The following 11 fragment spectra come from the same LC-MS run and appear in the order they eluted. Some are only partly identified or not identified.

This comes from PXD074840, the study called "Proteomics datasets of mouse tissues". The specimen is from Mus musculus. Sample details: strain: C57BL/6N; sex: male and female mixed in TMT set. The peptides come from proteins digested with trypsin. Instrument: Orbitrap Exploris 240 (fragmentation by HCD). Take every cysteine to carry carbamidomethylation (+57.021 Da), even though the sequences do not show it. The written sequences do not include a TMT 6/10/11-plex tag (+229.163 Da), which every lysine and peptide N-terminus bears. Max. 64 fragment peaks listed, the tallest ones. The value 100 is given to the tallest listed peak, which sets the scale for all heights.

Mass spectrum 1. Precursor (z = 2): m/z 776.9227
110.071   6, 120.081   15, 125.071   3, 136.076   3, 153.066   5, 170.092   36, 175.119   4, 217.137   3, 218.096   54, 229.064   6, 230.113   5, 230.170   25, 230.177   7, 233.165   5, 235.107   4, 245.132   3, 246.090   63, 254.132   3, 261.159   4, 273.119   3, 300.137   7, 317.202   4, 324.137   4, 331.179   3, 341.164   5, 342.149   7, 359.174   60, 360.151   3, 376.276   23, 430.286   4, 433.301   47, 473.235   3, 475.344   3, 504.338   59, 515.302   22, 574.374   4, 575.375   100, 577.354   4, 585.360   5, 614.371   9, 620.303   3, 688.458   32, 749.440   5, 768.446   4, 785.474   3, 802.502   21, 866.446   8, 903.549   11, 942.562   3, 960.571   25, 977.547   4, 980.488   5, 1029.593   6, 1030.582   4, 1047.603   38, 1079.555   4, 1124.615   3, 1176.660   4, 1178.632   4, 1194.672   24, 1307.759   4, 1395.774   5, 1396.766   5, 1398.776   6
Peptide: unassigned

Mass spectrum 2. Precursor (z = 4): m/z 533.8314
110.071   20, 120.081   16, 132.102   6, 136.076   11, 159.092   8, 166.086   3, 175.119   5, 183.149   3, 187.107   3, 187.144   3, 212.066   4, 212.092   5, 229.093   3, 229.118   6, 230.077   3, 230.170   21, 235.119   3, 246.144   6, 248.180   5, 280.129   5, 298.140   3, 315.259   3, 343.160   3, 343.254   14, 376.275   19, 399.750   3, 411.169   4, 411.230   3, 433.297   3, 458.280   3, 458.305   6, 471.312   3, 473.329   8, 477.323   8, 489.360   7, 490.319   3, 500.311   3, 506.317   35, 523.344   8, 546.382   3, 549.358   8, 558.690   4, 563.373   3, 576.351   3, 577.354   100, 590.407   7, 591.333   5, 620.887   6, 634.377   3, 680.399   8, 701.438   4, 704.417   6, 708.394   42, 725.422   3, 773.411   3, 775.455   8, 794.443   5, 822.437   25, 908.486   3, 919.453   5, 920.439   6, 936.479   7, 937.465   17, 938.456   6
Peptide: NKLTPLDQQLFK
ID confidence: 0.90
Taxon: Mus musculus
Explained peaks:
110.071   20 <?>, 120.081   16 <Imm-F>, 132.102   6 <?>, 136.076   11 <?>, 159.092   8 <?>, 166.086   3 <?>, 175.119   5 <?>, 183.149   3 <?>, 187.107   3 <?>, 187.144   3 <?>, 212.066   4 <?>, 212.092   5 <?>, 229.093   3 <?>, 229.118   6 <?>, 230.077   3 <?>, 230.170   21 <cleaved tag>, 235.119   3 <?>, 246.144   6 <?>, 248.180   5 <?>, 280.129   5 <?>, 298.140   3 <?>, 315.259   3 <?>, 343.160   3 <?>, 343.254   14 <?>, 376.275   19 <y1>, 399.750   3 <?>, 411.169   4 <?>, 411.230   3 <?>, 433.297   3 <?>, 458.280   3 <?>, 458.305   6 <b4++>, 471.312   3 <?>, 473.329   8 <?>, 477.323   8 <?>, 489.360   7 <?>, 490.319   3 <?>, 500.311   3 <?>, 506.317   35 <y2-NH3>, 523.344   8 <y2>, 546.382   3 <?>, 549.358   8 <?>, 558.690   4 <?>, 563.373   3 <b6++>, 576.351   3 <?>, 577.354   100 <?>, 590.407   7 <?>, 591.333   5 <?>, 620.887   6 <b7++>, 634.377   3 <?>, 680.399   8 <?>, 701.438   4 <?>, 704.417   6 <?>, 708.394   42 <?>, 725.422   3 <?>, 773.411   3 <?>, 775.455   8 <?>, 794.443   5 <?>, 822.437   25 <?>, 908.486   3 <?>, 919.453   5 <?>, 920.439   6 <?>, 936.479   7 <?>, 937.465   17 <?>, 938.456   6 <?>
Looks chimeric with: LYAMNNI, charge 2, m/z 534.29; its peaks: y1 = 132.102, y2 = 246.144, b3 = 577.354, b4 = 708.394, b5 = 822.437, b6 = 936.479

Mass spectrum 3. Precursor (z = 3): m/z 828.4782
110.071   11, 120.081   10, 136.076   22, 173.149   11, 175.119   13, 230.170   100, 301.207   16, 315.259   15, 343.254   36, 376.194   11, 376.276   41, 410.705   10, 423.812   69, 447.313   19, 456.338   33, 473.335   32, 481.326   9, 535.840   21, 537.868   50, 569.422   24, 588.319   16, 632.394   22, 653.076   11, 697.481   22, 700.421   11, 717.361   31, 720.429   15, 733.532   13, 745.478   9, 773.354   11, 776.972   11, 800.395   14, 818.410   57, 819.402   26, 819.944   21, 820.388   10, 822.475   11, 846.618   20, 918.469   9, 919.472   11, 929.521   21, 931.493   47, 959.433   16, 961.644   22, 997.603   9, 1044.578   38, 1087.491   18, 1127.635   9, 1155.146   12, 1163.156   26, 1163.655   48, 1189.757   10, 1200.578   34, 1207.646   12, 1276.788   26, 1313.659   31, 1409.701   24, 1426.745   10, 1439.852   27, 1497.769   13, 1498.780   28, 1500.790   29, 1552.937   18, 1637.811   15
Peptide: AGTEETILYSDIDLKK
ID confidence: 0.99
Taxon: Mus musculus
Explained peaks:
110.071   11 <?>, 120.081   10 <?>, 136.076   22 <Imm-Y>, 173.149   11 <?>, 175.119   13 <?>, 230.170   100 <cleaved tag>, 301.207   16 <b1>, 315.259   15 <?>, 343.254   36 <?>, 376.194   11 <?>, 376.276   41 <y1>, 410.705   10 <?>, 423.812   69 <y3++>, 447.313   19 <?>, 456.338   33 <?>, 473.335   32 <?>, 481.326   9 <y4++>, 535.840   21 <?>, 537.868   50 <y5++>, 569.422   24 <?>, 588.319   16 <b4>, 632.394   22 <?>, 653.076   11 <?>, 697.481   22 <?>, 700.421   11 <?>, 717.361   31 <b5>, 720.429   15 <y8++>, 733.532   13 <y2>, 745.478   9 <?>, 773.354   11 <?>, 776.972   11 <y9++>, 800.395   14 <b6-H2O>, 818.410   57 <b6>, 819.402   26 <?>, 819.944   21 <?>, 820.388   10 <?>, 822.475   11 <parent-H2O+++>, 846.618   20 <y3>, 918.469   9 <?>, 919.472   11 <?>, 929.521   21 <?>, 931.493   47 <b7>, 959.433   16 <?>, 961.644   22 <y4>, 997.603   9 <?>, 1044.578   38 <b8>, 1087.491   18 <?>, 1127.635   9 <?>, 1155.146   12 <?>, 1163.156   26 <?>, 1163.655   48 <?>, 1189.757   10 <y6>, 1200.578   34 <?>, 1207.646   12 <b9>, 1276.788   26 <y7>, 1313.659   31 <?>, 1409.701   24 <b11>, 1426.745   10 <?>, 1439.852   27 <y8>, 1497.769   13 <?>, 1498.780   28 <?>, 1500.790   29 <?>, 1552.937   18 <y9>, 1637.811   15 <b13>

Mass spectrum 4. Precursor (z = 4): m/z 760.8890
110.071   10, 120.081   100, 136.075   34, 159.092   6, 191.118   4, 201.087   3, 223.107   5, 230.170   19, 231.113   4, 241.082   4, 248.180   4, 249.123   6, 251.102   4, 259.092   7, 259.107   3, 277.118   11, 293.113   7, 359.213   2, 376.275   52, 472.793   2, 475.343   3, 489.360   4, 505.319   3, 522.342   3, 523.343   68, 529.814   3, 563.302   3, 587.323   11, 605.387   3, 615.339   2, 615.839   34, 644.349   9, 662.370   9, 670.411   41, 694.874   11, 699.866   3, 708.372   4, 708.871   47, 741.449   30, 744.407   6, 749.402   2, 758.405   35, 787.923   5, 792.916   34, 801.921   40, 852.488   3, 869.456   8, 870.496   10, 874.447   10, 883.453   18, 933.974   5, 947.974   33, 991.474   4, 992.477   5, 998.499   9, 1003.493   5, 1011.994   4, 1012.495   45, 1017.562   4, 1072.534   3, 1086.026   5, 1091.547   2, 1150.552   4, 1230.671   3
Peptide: ELDKNGDGEVSYEEFEAFFK
ID confidence: 0.99
Taxon: Mus musculus
Explained peaks:
110.071   10 <?>, 120.081   100 <Imm-F>, 136.075   34 <Imm-Y>, 159.092   6 <?>, 191.118   4 <?>, 201.087   3 <EA internal>, 223.107   5 <SY-CO internal>, 230.170   19 <cleaved tag>, 231.113   4 <?>, 241.082   4 <EE-H2O internal>, 248.180   4 <?>, 249.123   6 <EF-CO internal>, 251.102   4 <SY internal>, 259.092   7 <EE internal>, 259.107   3 <EF-H2O internal>, 277.118   11 <EF internal>, 293.113   7 <YE internal>, 359.213   2 <b1>, 376.275   52 <y1>, 472.793   2 <b4++>, 475.343   3 <?>, 489.360   4 <?>, 505.319   3 <?>, 522.342   3 <?>, 523.343   68 <y2>, 529.814   3 <b5++>, 563.302   3 <?>, 587.323   11 <b3>, 605.387   3 <?>, 615.339   2 <?>, 615.839   34 <b7++>, 644.349   9 <b8++>, 662.370   9 <?>, 670.411   41 <y3>, 694.874   11 <?>, 699.866   3 <b9-H2O++>, 708.372   4 <?>, 708.871   47 <b9++>, 741.449   30 <y4>, 744.407   6 <?>, 749.402   2 <b10-H2O++>, 758.405   35 <b10++>, 787.923   5 <?>, 792.916   34 <b11-H2O++>, 801.921   40 <b11++>, 852.488   3 <y5-H2O>, 869.456   8 <?>, 870.496   10 <y5>, 874.447   10 <b12-H2O++>, 883.453   18 <b12++>, 933.974   5 <?>, 947.974   33 <b13++>, 991.474   4 <?>, 992.477   5 <?>, 998.499   9 <?>, 1003.493   5 <b14-H2O++>, 1011.994   4 <?>, 1012.495   45 <b14++>, 1017.562   4 <y6>, 1072.534   3 <?>, 1086.026   5 <b15++>, 1091.547   2 <?>, 1150.552   4 <b16++>, 1230.671   3 <b7>

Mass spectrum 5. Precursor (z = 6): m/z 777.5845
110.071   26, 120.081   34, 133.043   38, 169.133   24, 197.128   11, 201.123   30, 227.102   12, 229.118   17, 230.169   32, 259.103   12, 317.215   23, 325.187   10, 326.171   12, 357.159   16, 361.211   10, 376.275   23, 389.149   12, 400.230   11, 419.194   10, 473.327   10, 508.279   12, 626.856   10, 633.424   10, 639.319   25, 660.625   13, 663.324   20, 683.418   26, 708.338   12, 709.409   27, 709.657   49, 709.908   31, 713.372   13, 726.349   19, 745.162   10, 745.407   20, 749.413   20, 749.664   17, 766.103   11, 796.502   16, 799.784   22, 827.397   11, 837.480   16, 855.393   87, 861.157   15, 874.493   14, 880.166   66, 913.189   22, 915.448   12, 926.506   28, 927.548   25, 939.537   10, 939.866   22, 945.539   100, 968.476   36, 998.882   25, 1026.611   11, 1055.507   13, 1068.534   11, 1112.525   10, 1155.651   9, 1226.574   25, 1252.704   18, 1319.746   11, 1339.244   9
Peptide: MFMSELSGNVIDICPVGALTSKPYAFTARPWETRK
ID confidence: 0.99
Taxon: Mus musculus
Explained peaks:
110.071   26 <?>, 120.081   34 <Imm-F>, 133.043   38 <Imm-C(cam)>, 169.133   24 <PV-CO internal>, 197.128   11 <PV internal>, 201.123   30 <LS internal>, 227.102   12 <?>, 229.118   17 <ID internal>, 230.169   32 <cleaved tag>, 259.103   12 <SGN internal>, 317.215   23 <y3++>, 325.187   10 <PVGA internal>, 326.171   12 <?>, 357.159   16 <CPV internal>, 361.211   10 <b1>, 376.275   23 <y1>, 389.149   12 <DIC internal>, 400.230   11 <?>, 419.194   10 <?>, 473.327   10 <?>, 508.279   12 <b2>, 626.856   10 <?>, 633.424   10 <y3>, 639.319   25 <b3>, 660.625   13 <?>, 663.324   20 <?>, 683.418   26 <?>, 708.338   12 <b4-H2O>, 709.409   27 <?>, 709.657   49 <?>, 709.908   31 <?>, 713.372   13 <?>, 726.349   19 <b4>, 745.162   10 <?>, 745.407   20 <?>, 749.413   20 <?>, 749.664   17 <?>, 766.103   11 <y15+++>, 796.502   16 <?>, 799.784   22 <y16+++>, 827.397   11 <a5>, 837.480   16 <y17+++>, 855.393   87 <b5>, 861.157   15 <y18+++>, 874.493   14 <?>, 880.166   66 <y19+++>, 913.189   22 <y20+++>, 915.448   12 <?>, 926.506   28 <y13++>, 927.548   25 <?>, 939.537   10 <?>, 939.866   22 <?>, 945.539   100 <y21+++>, 968.476   36 <b6>, 998.882   25 <y22+++>, 1026.611   11 <?>, 1055.507   13 <b7>, 1068.534   11 <?>, 1112.525   10 <b8>, 1155.651   9 <?>, 1226.574   25 <b9>, 1252.704   18 <?>, 1319.746   11 <y19++>, 1339.244   9 <?>

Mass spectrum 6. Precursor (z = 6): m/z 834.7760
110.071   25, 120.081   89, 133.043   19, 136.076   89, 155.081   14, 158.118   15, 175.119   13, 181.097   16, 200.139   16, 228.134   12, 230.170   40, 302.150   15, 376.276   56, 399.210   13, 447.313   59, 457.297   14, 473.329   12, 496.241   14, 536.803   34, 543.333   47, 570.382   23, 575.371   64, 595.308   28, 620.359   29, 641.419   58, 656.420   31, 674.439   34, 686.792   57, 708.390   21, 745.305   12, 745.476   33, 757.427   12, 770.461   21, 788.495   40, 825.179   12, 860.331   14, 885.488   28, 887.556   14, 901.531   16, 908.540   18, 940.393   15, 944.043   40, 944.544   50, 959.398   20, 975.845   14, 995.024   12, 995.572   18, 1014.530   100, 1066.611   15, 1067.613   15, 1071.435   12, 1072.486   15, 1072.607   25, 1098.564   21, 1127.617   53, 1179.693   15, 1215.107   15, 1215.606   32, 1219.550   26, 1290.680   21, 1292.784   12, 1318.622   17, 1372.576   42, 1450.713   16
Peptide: LNLAFVANLFNTYPCLHKPDNNDIDLNLLEGESKEER
ID confidence: 0.90
Taxon: Mus musculus
Explained peaks:
110.071   25 <Imm-H>, 120.081   89 <Imm-F>, 133.043   19 <Imm-C(cam)>, 136.076   89 <Imm-Y>, 155.081   14 <?>, 158.118   15 <?>, 175.119   13 <y1>, 181.097   16 <?>, 200.139   16 <?>, 228.134   12 <?>, 230.170   40 <cleaved tag>, 302.150   15 <?>, 376.276   56 <?>, 399.210   13 <?>, 447.313   59 <?>, 457.297   14 <b2>, 473.329   12 <?>, 496.241   14 <?>, 536.803   34 <?>, 543.333   47 <?>, 570.382   23 <b3>, 575.371   64 <?>, 595.308   28 <?>, 620.359   29 <?>, 641.419   58 <b4>, 656.420   31 <?>, 674.439   34 <?>, 686.792   57 <?>, 708.390   21 <?>, 745.305   12 <?>, 745.476   33 <?>, 757.427   12 <?>, 770.461   21 <?>, 788.495   40 <b5>, 825.179   12 <?>, 860.331   14 <?>, 885.488   28 <?>, 887.556   14 <b6>, 901.531   16 <?>, 908.540   18 <?>, 940.393   15 <?>, 944.043   40 <?>, 944.544   50 <?>, 959.398   20 <?>, 975.845   14 <?>, 995.024   12 <y15++>, 995.572   18 <?>, 1014.530   100 <?>, 1066.611   15 <?>, 1067.613   15 <?>, 1071.435   12 <?>, 1072.486   15 <?>, 1072.607   25 <?>, 1098.564   21 <y24+++>, 1127.617   53 <?>, 1179.693   15 <?>, 1215.107   15 <y19++>, 1215.606   32 <y19++ iso1>, 1219.550   26 <?>, 1290.680   21 <?>, 1292.784   12 <?>, 1318.622   17 <?>, 1372.576   42 <?>, 1450.713   16 <?>
Looks chimeric with: EAILNDEIYCPPETAVLLASYAVQAK, charge 4, m/z 834.95; its peaks: y1 = 376.276, y2 = 447.313, b3 = 543.333, y3 = 575.371, b4 = 656.420, y4 = 674.439, y5 = 745.476, b5 = 770.461, b6 = 885.488, y6 = 908.540, y7 = 995.572, b7 = 1014.530, y8 = 1066.611, b8 = 1127.617, y9 = 1179.693, b9 = 1290.680, y10 = 1292.784, b10 = 1450.713

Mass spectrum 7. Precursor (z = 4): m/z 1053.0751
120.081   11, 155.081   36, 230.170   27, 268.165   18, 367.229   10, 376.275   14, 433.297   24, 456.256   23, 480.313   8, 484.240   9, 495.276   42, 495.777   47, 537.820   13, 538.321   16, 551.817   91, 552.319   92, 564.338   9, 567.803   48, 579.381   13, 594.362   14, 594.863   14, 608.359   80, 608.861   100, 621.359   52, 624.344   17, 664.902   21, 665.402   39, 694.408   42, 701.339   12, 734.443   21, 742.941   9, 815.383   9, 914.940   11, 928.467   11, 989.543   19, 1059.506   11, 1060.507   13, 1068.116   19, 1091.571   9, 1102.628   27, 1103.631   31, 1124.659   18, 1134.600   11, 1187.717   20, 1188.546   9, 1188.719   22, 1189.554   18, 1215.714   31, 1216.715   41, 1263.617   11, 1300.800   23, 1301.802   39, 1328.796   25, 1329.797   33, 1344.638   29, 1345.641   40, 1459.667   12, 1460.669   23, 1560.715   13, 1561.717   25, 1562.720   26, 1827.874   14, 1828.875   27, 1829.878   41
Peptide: HLVDPIDDIFLAAQKIPGISSTGVGDGGNELGMGK
ID confidence: 0.90
Taxon: Mus musculus
Explained peaks:
120.081   11 <Imm-F>, 155.081   36 <?>, 230.170   27 <cleaved tag>, 268.165   18 <IPG internal>, 367.229   10 <b1>, 376.275   14 <y1>, 433.297   24 <y2>, 456.256   23 <?>, 480.313   8 <b2>, 484.240   9 <?>, 495.276   42 <?>, 495.777   47 <?>, 537.820   13 <?>, 538.321   16 <?>, 551.817   91 <?>, 552.319   92 <?>, 564.338   9 <y3>, 567.803   48 <b8++>, 579.381   13 <b3>, 594.362   14 <?>, 594.863   14 <?>, 608.359   80 <?>, 608.861   100 <?>, 621.359   52 <y4>, 624.344   17 <b9++>, 664.902   21 <?>, 665.402   39 <?>, 694.408   42 <b4>, 701.339   12 <?>, 734.443   21 <y5>, 742.941   9 <?>, 815.383   9 <?>, 914.940   11 <?>, 928.467   11 <?>, 989.543   19 <?>, 1059.506   11 <?>, 1060.507   13 <?>, 1068.116   19 <b15++>, 1091.571   9 <y9>, 1102.628   27 <?>, 1103.631   31 <?>, 1124.659   18 <b16++>, 1134.600   11 <b8>, 1187.717   20 <?>, 1188.546   9 <?>, 1188.719   22 <?>, 1189.554   18 <?>, 1215.714   31 <?>, 1216.715   41 <?>, 1263.617   11 <y11>, 1300.800   23 <?>, 1301.802   39 <?>, 1328.796   25 <?>, 1329.797   33 <?>, 1344.638   29 <?>, 1345.641   40 <?>, 1459.667   12 <?>, 1460.669   23 <?>, 1560.715   13 <?>, 1561.717   25 <?>, 1562.720   26 <?>, 1827.874   14 <?>, 1828.875   27 <?>, 1829.878   41 <?>

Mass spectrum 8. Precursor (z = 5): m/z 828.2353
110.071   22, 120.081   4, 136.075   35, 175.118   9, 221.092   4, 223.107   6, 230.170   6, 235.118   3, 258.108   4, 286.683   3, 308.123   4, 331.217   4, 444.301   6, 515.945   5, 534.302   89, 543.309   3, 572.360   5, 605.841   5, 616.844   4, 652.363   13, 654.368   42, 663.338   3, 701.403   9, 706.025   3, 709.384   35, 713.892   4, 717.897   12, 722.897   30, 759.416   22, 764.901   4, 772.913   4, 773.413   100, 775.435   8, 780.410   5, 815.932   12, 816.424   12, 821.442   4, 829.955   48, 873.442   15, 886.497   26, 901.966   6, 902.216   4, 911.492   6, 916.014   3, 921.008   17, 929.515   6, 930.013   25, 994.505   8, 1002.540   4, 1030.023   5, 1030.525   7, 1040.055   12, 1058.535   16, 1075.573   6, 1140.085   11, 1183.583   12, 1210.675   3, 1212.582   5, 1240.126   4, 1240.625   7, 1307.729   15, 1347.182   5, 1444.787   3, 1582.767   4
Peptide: TIQELDRFANQILSYGAELDADHPGFKDPVYR
ID confidence: 0.99
Taxon: Mus musculus
Explained peaks:
110.071   22 <Imm-H>, 120.081   4 <Imm-F>, 136.075   35 <Imm-Y>, 175.118   9 <y1>, 221.092   4 <YG internal>, 223.107   6 <?>, 230.170   6 <cleaved tag>, 235.118   3 <HP internal>, 258.108   4 <QE internal>, 286.683   3 <?>, 308.123   4 <SYG internal>, 331.217   4 <b1>, 444.301   6 <b2>, 515.945   5 <?>, 534.302   89 <y4>, 543.309   3 <b7++>, 572.360   5 <b3>, 605.841   5 <y8++>, 616.844   4 <b8++>, 652.363   13 <b9++>, 654.368   42 <y9++>, 663.338   3 <y15+++>, 701.403   9 <b4>, 706.025   3 <y17+++>, 709.384   35 <b10++>, 713.892   4 <y10-H2O++>, 717.897   12 <?>, 722.897   30 <y10++>, 759.416   22 <?>, 764.901   4 <b11-NH3++>, 772.913   4 <?>, 773.413   100 <b11++>, 775.435   8 <?>, 780.410   5 <y11++>, 815.932   12 <y12++>, 816.424   12 <?>, 821.442   4 <b12-NH3++>, 829.955   48 <b12++>, 873.442   15 <y13++>, 886.497   26 <b13++>, 901.966   6 <?>, 902.216   4 <?>, 911.492   6 <?>, 916.014   3 <?>, 921.008   17 <b14-H2O++>, 929.515   6 <b6>, 930.013   25 <b14++>, 994.505   8 <y15++>, 1002.540   4 <b15-H2O++>, 1030.023   5 <y16++>, 1030.525   7 <y16++ iso1>, 1040.055   12 <b16++>, 1058.535   16 <y17++>, 1075.573   6 <b17++>, 1140.085   11 <b18++>, 1183.583   12 <y19++>, 1210.675   3 <y8>, 1212.582   5 <?>, 1240.126   4 <y20++>, 1240.625   7 <y20++ iso1>, 1307.729   15 <y9>, 1347.182   5 <b22++>, 1444.787   3 <y10>, 1582.767   4 <?>

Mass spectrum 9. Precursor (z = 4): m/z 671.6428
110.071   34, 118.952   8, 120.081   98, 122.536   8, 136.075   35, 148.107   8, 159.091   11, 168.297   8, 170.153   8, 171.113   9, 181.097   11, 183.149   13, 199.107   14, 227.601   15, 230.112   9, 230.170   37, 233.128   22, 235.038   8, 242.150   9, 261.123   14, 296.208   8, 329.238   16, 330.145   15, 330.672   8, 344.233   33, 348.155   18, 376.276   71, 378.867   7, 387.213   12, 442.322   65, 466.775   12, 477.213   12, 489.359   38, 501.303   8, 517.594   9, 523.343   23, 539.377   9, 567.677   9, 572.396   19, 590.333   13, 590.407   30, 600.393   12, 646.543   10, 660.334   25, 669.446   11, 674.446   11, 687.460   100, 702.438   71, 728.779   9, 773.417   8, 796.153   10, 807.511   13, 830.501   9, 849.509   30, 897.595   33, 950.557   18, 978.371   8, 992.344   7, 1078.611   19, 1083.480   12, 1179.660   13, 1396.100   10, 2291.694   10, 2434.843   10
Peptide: VIPYFTQTPYSFLPLPTIK
ID confidence: 0.99
Taxon: Mus musculus
Explained peaks:
110.071   34 <?>, 118.952   8 <?>, 120.081   98 <Imm-F>, 122.536   8 <?>, 136.075   35 <Imm-Y>, 148.107   8 <?>, 159.091   11 <?>, 168.297   8 <?>, 170.153   8 <?>, 171.113   9 <TP-CO internal>, 181.097   11 <TP-H2O internal>, 183.149   13 <?>, 199.107   14 <TP internal>, 227.601   15 <?>, 230.112   9 <TQ internal>, 230.170   37 <cleaved tag>, 233.128   22 <PY-CO internal>, 235.038   8 <?>, 242.150   9 <?>, 261.123   14 <PY internal>, 296.208   8 <?>, 329.238   16 <b1>, 330.145   15 <PYS-H2O internal>, 330.672   8 <?>, 344.233   33 <y4++>, 348.155   18 <PYS internal>, 376.276   71 <y1>, 378.867   7 <?>, 387.213   12 <?>, 442.322   65 <b2>, 466.775   12 <?>, 477.213   12 <?>, 489.359   38 <y2>, 501.303   8 <?>, 517.594   9 <?>, 523.343   23 <?>, 539.377   9 <b3>, 567.677   9 <?>, 572.396   19 <y3-H2O>, 590.333   13 <?>, 590.407   30 <y3>, 600.393   12 <?>, 646.543   10 <?>, 660.334   25 <?>, 669.446   11 <y4-H2O>, 674.446   11 <a4>, 687.460   100 <y4>, 702.438   71 <b4>, 728.779   9 <?>, 773.417   8 <?>, 796.153   10 <?>, 807.511   13 <?>, 830.501   9 <?>, 849.509   30 <b5>, 897.595   33 <y6>, 950.557   18 <b6>, 978.371   8 <?>, 992.344   7 <?>, 1078.611   19 <b7>, 1083.480   12 <?>, 1179.660   13 <b8>, 1396.100   10 <?>, 2291.694   10 <?>, 2434.843   10 <?>

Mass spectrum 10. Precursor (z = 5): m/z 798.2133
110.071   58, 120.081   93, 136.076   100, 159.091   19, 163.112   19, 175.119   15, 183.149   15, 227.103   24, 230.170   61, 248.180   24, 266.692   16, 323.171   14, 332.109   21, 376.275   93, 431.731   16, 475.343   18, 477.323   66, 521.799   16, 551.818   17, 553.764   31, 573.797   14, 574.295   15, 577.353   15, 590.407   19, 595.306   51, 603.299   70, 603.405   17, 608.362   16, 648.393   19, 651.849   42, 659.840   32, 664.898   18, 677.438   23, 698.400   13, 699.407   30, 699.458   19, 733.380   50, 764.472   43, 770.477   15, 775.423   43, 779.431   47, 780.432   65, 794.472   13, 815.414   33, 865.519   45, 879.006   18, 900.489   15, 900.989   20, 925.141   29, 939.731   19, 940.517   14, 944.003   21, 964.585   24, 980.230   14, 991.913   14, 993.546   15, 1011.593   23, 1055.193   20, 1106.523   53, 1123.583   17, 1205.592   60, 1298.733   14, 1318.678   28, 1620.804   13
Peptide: RAEDYPIDLYYLMDLSYSMKDDLENVK
ID confidence: 0.90
Taxon: Mus musculus
Explained peaks:
110.071   58 <?>, 120.081   93 <?>, 136.076   100 <Imm-Y>, 159.091   19 <?>, 163.112   19 <?>, 175.119   15 <?>, 183.149   15 <?>, 227.103   24 <?>, 230.170   61 <cleaved tag>, 248.180   24 <?>, 266.692   16 <?>, 323.171   14 <?>, 332.109   21 <?>, 376.275   93 <y1>, 431.731   16 <?>, 475.343   18 <y2>, 477.323   66 <?>, 521.799   16 <?>, 551.818   17 <?>, 553.764   31 <?>, 573.797   14 <?>, 574.295   15 <?>, 577.353   15 <?>, 590.407   19 <?>, 595.306   51 <b8++>, 603.299   70 <?>, 603.405   17 <?>, 608.362   16 <?>, 648.393   19 <?>, 651.849   42 <b9++>, 659.840   32 <?>, 664.898   18 <?>, 677.438   23 <?>, 698.400   13 <?>, 699.407   30 <?>, 699.458   19 <?>, 733.380   50 <b10++>, 764.472   43 <?>, 770.477   15 <?>, 775.423   43 <?>, 779.431   47 <?>, 780.432   65 <?>, 794.472   13 <?>, 815.414   33 <?>, 865.519   45 <?>, 879.006   18 <?>, 900.489   15 <y11++>, 900.989   20 <y11++ iso1>, 925.141   29 <?>, 939.731   19 <?>, 940.517   14 <?>, 944.003   21 <y12++>, 964.585   24 <?>, 980.230   14 <?>, 991.913   14 <?>, 993.546   15 <?>, 1011.593   23 <?>, 1055.193   20 <?>, 1106.523   53 <?>, 1123.583   17 <y15++>, 1205.592   60 <?>, 1298.733   14 <?>, 1318.678   28 <?>, 1620.804   13 <?>

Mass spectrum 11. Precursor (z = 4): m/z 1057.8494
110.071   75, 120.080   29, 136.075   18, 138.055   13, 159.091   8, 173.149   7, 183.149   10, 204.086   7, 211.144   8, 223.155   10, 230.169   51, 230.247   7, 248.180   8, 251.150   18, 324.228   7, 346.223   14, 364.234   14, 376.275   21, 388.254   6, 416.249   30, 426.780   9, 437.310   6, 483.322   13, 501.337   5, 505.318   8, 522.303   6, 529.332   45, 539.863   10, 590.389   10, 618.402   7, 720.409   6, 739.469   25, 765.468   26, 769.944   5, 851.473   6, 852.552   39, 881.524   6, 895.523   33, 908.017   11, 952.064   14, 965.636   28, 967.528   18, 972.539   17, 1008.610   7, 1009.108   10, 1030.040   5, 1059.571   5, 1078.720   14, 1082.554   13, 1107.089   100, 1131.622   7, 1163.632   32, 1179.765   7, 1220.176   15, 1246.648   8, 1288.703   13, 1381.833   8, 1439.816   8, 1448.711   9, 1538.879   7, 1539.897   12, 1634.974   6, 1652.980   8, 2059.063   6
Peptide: WLPIILLTSDGTIHLLPGDELYVKDSDFLEK
ID confidence: 0.99
Taxon: Mus musculus
Explained peaks:
110.071   75 <Imm-H>, 120.080   29 <Imm-F>, 136.075   18 <Imm-Y>, 138.055   13 <?>, 159.091   8 <Imm-W>, 173.149   7 <?>, 183.149   10 <LP-CO internal>, 204.086   7 <?>, 211.144   8 <LP internal>, 223.155   10 <IH-CO internal>, 230.169   51 <cleaved tag>, 230.247   7 <?>, 248.180   8 <?>, 251.150   18 <IH internal>, 324.228   7 <LPI internal>, 346.223   14 <?>, 364.234   14 <IHL internal>, 376.275   21 <y1>, 388.254   6 <a1>, 416.249   30 <b1>, 426.780   9 <?>, 437.310   6 <LPII internal>, 483.322   13 <?>, 501.337   5 <a2>, 505.318   8 <y2>, 522.303   6 <?>, 529.332   45 <b2>, 539.863   10 <?>, 590.389   10 <?>, 618.402   7 <y3>, 720.409   6 <y8++>, 739.469   25 <b4>, 765.468   26 <y4>, 769.944   5 <y9++>, 851.473   6 <y10++>, 852.552   39 <b5>, 881.524   6 <?>, 895.523   33 <b14++>, 908.017   11 <y11++>, 952.064   14 <b15++>, 965.636   28 <b6>, 967.528   18 <y6>, 972.539   17 <y12++>, 1008.610   7 <b16++>, 1009.108   10 <b16++ iso1>, 1030.040   5 <?>, 1059.571   5 <?>, 1078.720   14 <b7>, 1082.554   13 <y7>, 1107.089   100 <y15++>, 1131.622   7 <?>, 1163.632   32 <y16++>, 1179.765   7 <b8>, 1220.176   15 <y17++>, 1246.648   8 <?>, 1288.703   13 <y18++>, 1381.833   8 <b10>, 1439.816   8 <y8>, 1448.711   9 <?>, 1538.879   7 <y9>, 1539.897   12 <b12>, 1634.974   6 <b13-H2O>, 1652.980   8 <b13>, 2059.063   6 <?>